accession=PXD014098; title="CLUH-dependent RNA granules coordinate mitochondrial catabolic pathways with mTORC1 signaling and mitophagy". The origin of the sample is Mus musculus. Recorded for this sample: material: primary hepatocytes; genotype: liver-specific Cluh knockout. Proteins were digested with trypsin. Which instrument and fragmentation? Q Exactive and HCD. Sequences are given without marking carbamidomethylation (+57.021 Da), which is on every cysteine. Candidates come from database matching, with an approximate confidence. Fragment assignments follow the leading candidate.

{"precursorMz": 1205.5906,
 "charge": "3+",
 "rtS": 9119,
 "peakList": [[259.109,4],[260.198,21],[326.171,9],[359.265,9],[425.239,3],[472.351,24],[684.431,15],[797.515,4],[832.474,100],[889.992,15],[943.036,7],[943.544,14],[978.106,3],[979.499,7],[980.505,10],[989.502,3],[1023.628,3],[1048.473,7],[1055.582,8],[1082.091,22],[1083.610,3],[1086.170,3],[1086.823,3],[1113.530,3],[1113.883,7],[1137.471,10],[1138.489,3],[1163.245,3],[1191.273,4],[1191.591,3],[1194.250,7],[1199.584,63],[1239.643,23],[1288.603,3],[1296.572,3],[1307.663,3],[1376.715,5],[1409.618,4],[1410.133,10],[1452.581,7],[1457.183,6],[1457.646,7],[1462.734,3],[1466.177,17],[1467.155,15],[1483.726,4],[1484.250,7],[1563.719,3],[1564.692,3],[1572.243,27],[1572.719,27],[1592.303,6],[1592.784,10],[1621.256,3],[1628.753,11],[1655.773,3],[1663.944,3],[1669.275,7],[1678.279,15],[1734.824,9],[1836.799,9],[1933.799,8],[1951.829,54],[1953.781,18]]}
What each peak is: y(2) +LK (260.198) | y(3) +V (359.265) | y(4) +I (472.351) | y(6) +PD (684.431) | y(7) +I (797.515) | y(9) +PE (1023.628) | y(15) (1663.944) | y(15)(2+) (832.474) | y(16)(2+) +D (889.992) | y(19)(2+) +LRD (1082.091) | y(22)(2+) +AED (1239.643) | y(27)(2+) (1483.726) | b(11) (1137.471) | b(14) +AED (1452.581) | b(17) +LRD (1836.799) | b(18) +D (1951.829) | b(24)(2+) (1296.572) | b(26)(2+) +PE (1409.618) | b(27)(2+) +I (1466.177) | b(30)(2+) +PDI (1628.753) | b(31)(2+) +V (1678.279) | b(32)(2+) +L (1734.824) | b(2)-18 (259.109) | b(18)-18 (1933.799) | b(27)-18(2+) (1457.183) | b(27)-17(2+) (1457.646) | b(29)-17(2+) (1563.719) | b(31)-18(2+) (1669.275) | p-18(3+) (1199.584) | int(IPD) (326.171) | int(PDIV) (425.239)
ID: EFGVSESQGTDAEDLRDDPSRQATPEIPDIVLK
Certainty: probable, 90%
Alternatives: -
Mods: none
Chemical formula: C153H244N42O59
Error: +3.2 ppm
Cleavages seen: 12 of 32
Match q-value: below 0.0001
Protein: Transport and Golgi organization protein 1 homolog (Mia3, Q8BI84)
Taxon: Mus musculus
Measured neutral mass: 3613.750 Da
Order not fixed by the main ion series: E1-E6, S7-D11, A12-D14, L15-D17, P19-T24, P25-E26, P28-D29